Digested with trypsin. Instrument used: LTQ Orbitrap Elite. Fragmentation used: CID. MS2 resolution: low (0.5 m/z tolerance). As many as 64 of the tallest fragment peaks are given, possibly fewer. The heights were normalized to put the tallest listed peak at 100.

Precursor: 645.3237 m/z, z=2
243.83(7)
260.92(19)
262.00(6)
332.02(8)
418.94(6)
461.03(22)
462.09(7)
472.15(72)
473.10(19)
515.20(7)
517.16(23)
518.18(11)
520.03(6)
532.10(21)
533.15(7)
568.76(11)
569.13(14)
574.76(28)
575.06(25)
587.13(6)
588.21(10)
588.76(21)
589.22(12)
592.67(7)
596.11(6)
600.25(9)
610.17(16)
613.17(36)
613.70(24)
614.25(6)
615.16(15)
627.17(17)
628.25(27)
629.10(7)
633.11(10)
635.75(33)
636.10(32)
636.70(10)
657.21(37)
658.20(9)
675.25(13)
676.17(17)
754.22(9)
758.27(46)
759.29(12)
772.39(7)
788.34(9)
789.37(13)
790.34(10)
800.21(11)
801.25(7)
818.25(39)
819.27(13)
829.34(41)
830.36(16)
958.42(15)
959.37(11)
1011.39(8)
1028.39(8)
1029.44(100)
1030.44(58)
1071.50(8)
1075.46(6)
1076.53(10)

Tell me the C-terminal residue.
Lysine (K).

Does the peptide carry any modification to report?
Yes. Present: oxidation on M2.

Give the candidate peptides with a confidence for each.
1) IM(ox)AEATGQPLDK (0.99)

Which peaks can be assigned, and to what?
260.92 = b(2); 262.00 = y(2); 332.02 = b(3); 461.03 = b(4); 462.09 = b(4) isotope; 472.15 = y(4); 473.10 = y(4) isotope; 532.10 = b(5); 533.15 = b(5) isotope; 588.76 = y(11)++; 600.25 = y(5); 615.16 = b(6)-H2O; 633.11 = b(6); 636.10 = precursor-H2O++; 657.21 = y(6); 658.20 = y(6) isotope; 758.27 = y(7); 759.29 = y(7) isotope; 800.21 = b(8)-H2O; 818.25 = b(8); 819.27 = b(8) isotope; 829.34 = y(8); 830.36 = y(8) isotope; 958.42 = y(9); 959.37 = y(9) isotope; 1028.39 = b(10); 1029.44 = y(10); 1030.44 = y(10) isotope